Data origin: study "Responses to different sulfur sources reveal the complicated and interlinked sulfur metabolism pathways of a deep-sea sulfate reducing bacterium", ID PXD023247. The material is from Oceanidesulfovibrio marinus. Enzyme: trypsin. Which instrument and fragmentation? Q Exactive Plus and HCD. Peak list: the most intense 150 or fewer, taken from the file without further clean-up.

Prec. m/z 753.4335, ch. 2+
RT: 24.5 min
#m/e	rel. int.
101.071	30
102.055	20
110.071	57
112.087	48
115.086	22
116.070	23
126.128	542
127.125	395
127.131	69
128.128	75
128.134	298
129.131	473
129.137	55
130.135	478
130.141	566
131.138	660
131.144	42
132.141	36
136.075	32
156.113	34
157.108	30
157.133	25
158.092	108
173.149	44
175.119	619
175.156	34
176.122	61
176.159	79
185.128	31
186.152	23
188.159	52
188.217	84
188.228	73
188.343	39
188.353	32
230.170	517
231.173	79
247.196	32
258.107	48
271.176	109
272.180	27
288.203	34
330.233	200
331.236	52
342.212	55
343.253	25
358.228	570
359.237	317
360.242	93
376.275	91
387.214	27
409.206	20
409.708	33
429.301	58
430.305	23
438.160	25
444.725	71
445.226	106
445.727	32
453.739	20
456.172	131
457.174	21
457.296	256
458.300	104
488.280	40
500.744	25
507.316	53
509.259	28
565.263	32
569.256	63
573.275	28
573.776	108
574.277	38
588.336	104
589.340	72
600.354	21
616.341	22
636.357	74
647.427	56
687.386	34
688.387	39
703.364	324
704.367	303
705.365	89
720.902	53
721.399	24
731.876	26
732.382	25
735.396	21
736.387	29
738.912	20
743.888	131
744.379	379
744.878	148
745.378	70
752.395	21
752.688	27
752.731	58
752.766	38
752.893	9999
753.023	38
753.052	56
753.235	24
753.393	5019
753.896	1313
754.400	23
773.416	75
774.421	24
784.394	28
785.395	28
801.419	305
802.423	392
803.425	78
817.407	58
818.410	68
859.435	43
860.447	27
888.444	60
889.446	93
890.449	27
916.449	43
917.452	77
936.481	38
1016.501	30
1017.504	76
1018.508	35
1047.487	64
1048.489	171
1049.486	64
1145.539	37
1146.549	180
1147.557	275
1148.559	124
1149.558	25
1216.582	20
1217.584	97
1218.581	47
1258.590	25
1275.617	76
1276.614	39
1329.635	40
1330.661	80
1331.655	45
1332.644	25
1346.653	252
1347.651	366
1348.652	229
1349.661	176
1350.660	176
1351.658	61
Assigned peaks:
  131.138 tag reporter
  130.141 tag reporter
  126.128 tag reporter
  230.170 whole tag
  130.135 tag reporter
  129.131 tag reporter
  127.125 tag reporter
  128.134 tag reporter
  376.275 y1
  231.173 whole tag M+1
  1017.504 b8
  128.128 tag reporter
  127.131 tag reporter
  647.427 y4
  129.137 tag reporter
  859.435 b6
  916.449 b7
  131.144 tag reporter
  132.141 tag reporter M+1
  1018.508 b8 M+1
  687.386 b4
  101.071 imm(Q)
  343.253 b1
  600.354 b3
  102.055 imm(E)
Proposed sequence: (tmt)-LQESGDGTIK(tmt)
Match probability: 90%
Next best: none found
Modifications: a TMT 6/10/11-plex tag on the N-terminus and a TMT 6/10/11-plex tag on K10 | Error: +1.4 ppm | Matched intensity: 15% | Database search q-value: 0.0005 | Protein: Probable dual-specificity RNA methyltransferase RlmN (rlmN, A0A6P1ZKG7) | Species: Oceanidesulfovibrio marinus | Order taken from the database: Q2-E3, G5-D6
Another precursor seems to contribute: (tmt)-QVMDNAQEALR/2 at m/z 752.39, with y1 175.119, y2 288.203, y3 359.237, b2 457.296, y4 488.280, b3 588.336, y5 616.341, b4 703.364, y7 801.419, b5 817.407, b6 888.444, b7 1016.501, y9 1047.487, b8 1145.539, y10 1146.549, b9 1216.582